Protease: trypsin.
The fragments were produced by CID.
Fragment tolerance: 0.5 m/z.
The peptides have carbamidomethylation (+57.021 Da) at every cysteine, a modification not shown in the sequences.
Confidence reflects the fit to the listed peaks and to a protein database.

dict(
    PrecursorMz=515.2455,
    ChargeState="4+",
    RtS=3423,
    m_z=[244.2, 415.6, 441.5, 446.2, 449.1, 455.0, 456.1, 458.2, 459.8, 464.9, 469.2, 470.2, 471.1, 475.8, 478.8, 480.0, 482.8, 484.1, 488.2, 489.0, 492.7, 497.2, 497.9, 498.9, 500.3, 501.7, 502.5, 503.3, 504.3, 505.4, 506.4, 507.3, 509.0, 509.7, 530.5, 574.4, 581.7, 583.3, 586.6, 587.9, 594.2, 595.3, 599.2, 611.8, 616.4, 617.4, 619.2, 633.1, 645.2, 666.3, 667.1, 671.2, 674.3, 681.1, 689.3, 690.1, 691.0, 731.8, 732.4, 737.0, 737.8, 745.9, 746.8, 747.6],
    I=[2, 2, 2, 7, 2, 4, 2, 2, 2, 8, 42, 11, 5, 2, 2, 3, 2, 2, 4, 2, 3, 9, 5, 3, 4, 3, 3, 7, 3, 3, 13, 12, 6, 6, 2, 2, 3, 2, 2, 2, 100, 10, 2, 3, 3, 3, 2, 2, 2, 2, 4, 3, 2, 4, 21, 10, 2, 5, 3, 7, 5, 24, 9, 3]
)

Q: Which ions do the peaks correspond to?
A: 244.2 = y2 +PK; 469.2 = y4 +PK; 667.1 = b5; 689.3 = b10++; 745.9 = b11++ +I; 470.2 = y4 isotope

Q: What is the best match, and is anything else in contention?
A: {"CDFEDCHWLNIVPKPK": "98%"}

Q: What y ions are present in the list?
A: y2 and y4.